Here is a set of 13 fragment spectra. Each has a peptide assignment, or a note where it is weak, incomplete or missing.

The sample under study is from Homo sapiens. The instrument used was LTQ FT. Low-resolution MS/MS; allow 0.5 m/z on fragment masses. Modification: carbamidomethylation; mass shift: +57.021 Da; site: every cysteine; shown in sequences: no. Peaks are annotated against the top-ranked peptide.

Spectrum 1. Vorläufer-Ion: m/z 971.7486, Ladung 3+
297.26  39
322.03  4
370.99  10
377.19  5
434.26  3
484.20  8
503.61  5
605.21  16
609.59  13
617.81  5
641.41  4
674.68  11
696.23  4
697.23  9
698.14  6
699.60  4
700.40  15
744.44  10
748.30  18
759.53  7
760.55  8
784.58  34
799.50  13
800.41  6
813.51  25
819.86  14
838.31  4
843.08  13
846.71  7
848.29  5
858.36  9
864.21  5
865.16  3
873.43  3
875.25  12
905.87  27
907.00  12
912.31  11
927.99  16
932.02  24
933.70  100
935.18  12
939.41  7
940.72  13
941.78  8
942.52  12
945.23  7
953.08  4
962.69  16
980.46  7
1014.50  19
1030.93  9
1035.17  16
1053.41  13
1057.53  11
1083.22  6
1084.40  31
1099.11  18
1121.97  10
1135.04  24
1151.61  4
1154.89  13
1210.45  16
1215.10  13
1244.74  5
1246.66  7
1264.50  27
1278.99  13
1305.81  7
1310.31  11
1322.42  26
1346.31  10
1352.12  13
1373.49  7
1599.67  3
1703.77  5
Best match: unassigned
Precursor neutral mass: 2912.224 Da

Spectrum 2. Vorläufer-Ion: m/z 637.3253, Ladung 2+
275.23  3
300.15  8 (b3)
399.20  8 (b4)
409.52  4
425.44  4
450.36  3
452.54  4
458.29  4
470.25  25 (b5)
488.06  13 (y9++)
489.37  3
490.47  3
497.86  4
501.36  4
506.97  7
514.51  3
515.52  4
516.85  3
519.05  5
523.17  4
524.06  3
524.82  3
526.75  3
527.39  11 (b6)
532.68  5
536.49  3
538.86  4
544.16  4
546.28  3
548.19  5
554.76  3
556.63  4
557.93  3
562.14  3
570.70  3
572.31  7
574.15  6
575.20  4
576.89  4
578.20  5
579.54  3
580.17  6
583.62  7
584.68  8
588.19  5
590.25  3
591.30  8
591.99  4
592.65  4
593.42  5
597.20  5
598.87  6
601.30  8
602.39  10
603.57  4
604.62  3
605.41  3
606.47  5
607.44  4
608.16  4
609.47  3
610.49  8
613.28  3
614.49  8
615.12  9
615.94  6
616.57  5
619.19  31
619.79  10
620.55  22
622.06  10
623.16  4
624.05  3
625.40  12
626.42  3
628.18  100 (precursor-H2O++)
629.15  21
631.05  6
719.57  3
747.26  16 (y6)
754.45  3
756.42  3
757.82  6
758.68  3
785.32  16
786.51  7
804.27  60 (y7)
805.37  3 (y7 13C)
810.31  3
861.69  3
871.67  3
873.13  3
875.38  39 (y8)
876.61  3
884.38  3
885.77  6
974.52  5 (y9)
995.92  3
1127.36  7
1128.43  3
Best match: DLAVAGPEM[+15.9949]QVK
Match probability: 95%
Alternative assignments: DLAVAGP[+15.9949]EMQVK (5%)
The site of the modification is ambiguous.
PTMs: oxidation on M9
Precursor neutral mass: 1272.636 Da
Order taken from the database: D1-A3, P7-K12

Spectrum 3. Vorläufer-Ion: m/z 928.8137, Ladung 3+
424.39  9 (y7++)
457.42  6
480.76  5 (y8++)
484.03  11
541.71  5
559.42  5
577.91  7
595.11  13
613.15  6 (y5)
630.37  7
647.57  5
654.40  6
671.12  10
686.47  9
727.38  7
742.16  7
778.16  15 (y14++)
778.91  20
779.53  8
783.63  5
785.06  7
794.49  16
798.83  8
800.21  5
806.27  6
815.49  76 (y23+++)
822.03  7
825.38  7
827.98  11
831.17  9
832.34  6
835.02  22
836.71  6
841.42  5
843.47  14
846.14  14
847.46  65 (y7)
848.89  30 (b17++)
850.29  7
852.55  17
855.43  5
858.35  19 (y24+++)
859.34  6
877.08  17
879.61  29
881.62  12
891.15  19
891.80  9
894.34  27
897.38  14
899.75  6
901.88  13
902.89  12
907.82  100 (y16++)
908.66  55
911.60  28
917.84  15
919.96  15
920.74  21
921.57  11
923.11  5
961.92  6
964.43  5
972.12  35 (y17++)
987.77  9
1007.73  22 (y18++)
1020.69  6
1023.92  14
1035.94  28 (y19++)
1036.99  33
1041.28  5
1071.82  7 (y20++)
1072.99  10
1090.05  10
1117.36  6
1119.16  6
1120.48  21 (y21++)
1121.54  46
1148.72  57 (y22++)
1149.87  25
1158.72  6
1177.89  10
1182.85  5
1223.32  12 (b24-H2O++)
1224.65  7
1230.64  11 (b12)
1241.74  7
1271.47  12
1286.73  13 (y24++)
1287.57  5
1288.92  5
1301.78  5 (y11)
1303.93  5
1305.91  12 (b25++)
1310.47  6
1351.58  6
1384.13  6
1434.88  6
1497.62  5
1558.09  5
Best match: LVEM[+15.9949]GPAGAQFLGPVIVEIPHFGSM[+15.9949]R
Match probability: 85%
Alternative assignments: LVEM[+15.9949]GPAGAQFLGPVIVEIP[+15.9949]HFGSMR (10%)
The site of the modification is ambiguous.
PTMs: oxidation on M4 and oxidation on M25
Precursor neutral mass: 2783.419 Da
Order taken from the database: L1-V2, F11-L12, G13-V15, I16-V17, P20-H21, F22-M25

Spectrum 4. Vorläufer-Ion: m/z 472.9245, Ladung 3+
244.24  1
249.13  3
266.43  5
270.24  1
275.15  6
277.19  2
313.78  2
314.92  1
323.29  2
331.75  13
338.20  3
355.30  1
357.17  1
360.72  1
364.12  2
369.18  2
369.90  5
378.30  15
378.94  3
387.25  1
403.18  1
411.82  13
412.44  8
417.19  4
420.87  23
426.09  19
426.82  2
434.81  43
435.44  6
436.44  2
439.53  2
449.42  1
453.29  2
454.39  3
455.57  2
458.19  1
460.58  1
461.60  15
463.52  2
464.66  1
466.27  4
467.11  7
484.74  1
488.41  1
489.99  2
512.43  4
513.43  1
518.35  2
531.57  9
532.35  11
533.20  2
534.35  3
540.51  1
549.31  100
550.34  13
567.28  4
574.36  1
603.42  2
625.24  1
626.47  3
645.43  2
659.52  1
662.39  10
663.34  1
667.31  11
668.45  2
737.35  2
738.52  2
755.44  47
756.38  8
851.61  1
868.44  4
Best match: no reliable match
Precursor neutral mass: 1415.752 Da

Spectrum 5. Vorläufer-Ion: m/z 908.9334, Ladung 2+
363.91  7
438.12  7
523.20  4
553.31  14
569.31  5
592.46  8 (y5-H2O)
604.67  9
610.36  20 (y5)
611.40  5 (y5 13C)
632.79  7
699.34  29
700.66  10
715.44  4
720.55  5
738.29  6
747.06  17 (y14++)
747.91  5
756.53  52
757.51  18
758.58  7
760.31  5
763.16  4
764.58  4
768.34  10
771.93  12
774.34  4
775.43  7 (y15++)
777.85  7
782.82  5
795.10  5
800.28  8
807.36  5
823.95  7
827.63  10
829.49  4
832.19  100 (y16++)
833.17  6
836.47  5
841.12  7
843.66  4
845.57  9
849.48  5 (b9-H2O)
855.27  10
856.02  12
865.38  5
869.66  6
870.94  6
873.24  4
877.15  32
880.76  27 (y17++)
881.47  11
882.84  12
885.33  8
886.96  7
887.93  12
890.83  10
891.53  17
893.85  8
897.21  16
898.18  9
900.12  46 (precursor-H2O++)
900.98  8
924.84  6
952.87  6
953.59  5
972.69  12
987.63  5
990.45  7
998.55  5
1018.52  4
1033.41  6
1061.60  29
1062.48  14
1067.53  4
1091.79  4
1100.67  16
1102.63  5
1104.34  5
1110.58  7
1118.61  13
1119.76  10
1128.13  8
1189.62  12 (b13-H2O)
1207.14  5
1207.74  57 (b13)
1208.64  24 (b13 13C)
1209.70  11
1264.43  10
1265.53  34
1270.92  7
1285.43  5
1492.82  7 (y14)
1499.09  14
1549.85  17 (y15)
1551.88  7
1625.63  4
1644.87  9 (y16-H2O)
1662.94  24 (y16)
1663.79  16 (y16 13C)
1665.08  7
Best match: GPP[+15.9949]GP[+15.9949]P[+15.9949]GK[+15.9949]DGLP[+15.9949]GHP[+15.9949]GQR
Match probability: 75%
Alternative assignments: GP[+15.9949]PGP[+15.9949]P[+15.9949]GK[+15.9949]DGLP[+15.9949]GHP[+15.9949]GQR (20%)
The site of the modification is ambiguous.
Precursor neutral mass: 1815.852 Da

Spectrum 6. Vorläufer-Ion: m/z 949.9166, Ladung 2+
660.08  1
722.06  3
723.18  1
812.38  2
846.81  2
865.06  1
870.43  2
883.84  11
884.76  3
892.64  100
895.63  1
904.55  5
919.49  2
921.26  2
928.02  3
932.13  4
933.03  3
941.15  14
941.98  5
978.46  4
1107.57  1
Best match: unknown
Precursor neutral mass: 1897.819 Da

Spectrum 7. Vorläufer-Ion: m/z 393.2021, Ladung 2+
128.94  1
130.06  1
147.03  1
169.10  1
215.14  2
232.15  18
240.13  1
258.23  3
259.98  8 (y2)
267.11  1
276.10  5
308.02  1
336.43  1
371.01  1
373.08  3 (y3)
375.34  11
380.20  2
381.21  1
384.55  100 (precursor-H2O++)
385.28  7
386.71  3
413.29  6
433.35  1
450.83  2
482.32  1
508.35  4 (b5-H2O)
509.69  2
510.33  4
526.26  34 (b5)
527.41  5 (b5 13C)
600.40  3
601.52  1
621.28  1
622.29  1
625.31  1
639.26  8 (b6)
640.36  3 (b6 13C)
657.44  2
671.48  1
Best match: HM[+15.9949]AGIP[+15.9949]K
Match probability: 95%
Alternative assignments: none found
PTMs: oxidation on M2 and oxidation on P6
Precursor neutral mass: 784.390 Da
Order taken from the database: H1-G4

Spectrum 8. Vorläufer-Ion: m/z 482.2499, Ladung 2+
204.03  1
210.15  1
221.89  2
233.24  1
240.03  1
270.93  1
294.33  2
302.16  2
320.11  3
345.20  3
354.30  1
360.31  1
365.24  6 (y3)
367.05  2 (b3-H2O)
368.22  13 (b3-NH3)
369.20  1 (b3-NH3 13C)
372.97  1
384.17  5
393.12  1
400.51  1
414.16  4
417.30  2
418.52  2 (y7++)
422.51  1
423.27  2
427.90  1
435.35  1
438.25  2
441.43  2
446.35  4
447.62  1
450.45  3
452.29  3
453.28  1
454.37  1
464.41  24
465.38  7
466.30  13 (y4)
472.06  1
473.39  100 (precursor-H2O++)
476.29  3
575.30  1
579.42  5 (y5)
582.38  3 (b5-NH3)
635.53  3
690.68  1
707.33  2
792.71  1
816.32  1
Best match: QQQLTAMK[+15.9949]
Match probability: 99%
Alternative assignments: none found
PTMs: oxidation on K8
Precursor neutral mass: 962.485 Da
Order taken from the database: A6-K8

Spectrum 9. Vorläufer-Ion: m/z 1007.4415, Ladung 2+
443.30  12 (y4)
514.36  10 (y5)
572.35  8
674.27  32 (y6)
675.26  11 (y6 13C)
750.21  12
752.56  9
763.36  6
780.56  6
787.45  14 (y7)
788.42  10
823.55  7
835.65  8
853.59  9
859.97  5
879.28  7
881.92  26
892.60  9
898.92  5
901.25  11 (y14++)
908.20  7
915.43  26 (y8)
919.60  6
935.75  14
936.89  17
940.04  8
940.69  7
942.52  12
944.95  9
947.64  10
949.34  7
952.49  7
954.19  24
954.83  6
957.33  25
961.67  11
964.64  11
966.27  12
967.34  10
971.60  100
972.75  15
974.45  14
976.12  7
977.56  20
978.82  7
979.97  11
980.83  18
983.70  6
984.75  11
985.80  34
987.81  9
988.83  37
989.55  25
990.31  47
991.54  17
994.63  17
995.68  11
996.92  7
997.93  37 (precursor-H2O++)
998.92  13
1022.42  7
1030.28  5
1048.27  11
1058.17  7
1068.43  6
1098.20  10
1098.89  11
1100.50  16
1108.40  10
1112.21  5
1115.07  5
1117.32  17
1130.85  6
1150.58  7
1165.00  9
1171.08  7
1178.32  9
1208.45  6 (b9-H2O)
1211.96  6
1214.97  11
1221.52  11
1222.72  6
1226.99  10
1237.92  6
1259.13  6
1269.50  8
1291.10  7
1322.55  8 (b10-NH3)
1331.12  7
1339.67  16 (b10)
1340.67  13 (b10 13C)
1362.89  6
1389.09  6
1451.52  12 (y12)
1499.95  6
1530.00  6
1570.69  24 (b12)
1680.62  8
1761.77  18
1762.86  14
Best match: DPWYCNYVQICAPNGR as its M+1 isotope
Match probability: 99%
Alternative assignments: none found
PTMs: only the fixed ones
Precursor neutral mass: 2012.868 Da (M+1 peak)
Order taken from the database: D1-P2, W3-Y4, C5-V8, P13-R16

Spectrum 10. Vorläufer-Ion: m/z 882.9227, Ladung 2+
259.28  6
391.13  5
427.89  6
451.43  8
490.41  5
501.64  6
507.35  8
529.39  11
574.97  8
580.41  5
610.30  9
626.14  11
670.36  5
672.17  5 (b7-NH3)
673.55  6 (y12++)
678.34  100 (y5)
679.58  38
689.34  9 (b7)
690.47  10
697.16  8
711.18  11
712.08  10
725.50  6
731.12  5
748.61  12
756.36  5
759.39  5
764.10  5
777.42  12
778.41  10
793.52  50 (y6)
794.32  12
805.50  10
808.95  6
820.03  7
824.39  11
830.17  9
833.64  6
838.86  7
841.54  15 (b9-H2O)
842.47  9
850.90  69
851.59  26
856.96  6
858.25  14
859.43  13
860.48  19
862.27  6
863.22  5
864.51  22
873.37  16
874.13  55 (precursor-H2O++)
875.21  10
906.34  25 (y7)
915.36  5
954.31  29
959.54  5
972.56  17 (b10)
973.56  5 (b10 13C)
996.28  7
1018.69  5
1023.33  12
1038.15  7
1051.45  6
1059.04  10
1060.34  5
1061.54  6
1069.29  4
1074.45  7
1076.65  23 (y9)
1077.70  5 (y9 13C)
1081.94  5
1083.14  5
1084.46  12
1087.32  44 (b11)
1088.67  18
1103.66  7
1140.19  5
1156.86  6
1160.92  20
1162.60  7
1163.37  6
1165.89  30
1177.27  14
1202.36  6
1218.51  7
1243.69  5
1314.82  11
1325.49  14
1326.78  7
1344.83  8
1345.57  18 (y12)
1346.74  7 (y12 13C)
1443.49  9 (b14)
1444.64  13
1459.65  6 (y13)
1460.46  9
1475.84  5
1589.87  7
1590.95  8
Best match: M[+15.9949]SANPATGLLDPCVFR
Match probability: 98%
Alternative assignments: none found
PTMs: oxidation on M1
Precursor neutral mass: 1763.831 Da
Order taken from the database: M1-A3, P5-T7, G8-L9, P12-V14, F15-R16

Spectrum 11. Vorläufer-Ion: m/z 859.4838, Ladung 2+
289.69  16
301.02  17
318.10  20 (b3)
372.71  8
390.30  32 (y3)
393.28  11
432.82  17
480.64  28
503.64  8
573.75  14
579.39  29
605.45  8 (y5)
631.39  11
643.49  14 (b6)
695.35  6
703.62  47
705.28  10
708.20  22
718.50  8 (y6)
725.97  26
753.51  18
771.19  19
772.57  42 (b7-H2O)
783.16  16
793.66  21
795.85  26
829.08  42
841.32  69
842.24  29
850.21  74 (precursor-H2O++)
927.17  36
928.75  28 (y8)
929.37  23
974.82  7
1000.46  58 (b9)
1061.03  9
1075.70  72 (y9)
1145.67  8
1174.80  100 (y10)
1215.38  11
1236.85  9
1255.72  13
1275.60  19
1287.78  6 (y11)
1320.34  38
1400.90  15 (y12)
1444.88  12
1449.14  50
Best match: M[+15.9949]GLLLVFPLIQSQSR
Match probability: 99%
Alternative assignments: none found
PTMs: oxidation on M1
Precursor neutral mass: 1716.953 Da
Order taken from the database: M1-L3, P8-L9, Q11-S12, Q13-R15

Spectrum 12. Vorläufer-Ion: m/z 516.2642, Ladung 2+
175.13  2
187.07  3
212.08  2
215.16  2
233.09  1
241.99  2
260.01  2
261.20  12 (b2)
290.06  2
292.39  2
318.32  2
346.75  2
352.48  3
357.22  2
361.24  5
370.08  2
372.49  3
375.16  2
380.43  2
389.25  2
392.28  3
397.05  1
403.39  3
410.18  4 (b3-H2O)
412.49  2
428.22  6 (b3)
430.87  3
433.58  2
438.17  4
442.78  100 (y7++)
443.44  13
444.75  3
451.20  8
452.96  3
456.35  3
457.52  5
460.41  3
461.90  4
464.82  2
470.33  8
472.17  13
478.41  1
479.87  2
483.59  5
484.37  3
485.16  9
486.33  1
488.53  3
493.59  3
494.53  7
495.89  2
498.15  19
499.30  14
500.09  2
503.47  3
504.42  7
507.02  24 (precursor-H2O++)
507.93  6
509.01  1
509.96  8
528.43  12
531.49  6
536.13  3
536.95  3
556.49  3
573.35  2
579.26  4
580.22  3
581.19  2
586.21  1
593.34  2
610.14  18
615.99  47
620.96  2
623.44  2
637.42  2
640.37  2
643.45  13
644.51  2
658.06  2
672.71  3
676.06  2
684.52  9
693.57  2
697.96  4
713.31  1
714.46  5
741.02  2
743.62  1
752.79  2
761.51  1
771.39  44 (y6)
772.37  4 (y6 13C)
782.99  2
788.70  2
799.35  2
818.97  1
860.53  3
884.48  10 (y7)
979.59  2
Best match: M[+15.9949]LS[+79.9663]LKSLK[+15.9949]
Match probability: 60%
Alternative assignments: M[+15.9949]LSLKS[+79.9663]LK[+15.9949] (35%)
The site of the modification is ambiguous.
Precursor neutral mass: 1030.514 Da

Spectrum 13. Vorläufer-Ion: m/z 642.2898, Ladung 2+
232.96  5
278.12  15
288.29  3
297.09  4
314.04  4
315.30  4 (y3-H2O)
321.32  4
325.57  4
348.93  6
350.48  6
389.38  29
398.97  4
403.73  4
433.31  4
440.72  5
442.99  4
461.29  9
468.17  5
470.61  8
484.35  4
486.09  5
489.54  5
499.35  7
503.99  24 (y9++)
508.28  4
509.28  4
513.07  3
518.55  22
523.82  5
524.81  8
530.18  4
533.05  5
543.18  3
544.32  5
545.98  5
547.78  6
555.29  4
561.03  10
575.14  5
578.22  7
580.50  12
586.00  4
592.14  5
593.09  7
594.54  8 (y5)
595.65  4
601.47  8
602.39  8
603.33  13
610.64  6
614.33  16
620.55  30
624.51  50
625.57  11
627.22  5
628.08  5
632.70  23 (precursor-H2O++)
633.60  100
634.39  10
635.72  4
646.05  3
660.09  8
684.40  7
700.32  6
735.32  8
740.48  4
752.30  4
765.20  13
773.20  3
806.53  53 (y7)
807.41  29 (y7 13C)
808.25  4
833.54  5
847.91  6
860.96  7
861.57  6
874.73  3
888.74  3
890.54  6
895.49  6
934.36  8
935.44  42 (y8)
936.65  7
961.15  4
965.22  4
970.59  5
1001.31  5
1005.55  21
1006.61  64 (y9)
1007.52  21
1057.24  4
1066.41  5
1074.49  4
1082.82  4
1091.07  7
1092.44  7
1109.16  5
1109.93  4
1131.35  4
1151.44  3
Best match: EM[+15.9949]AEVINM[+15.9949]GEK as its M+1 isotope
Match probability: 40%
Alternative assignments: something unlisted (60%)
Precursor neutral mass: 1282.565 Da (M+1 peak)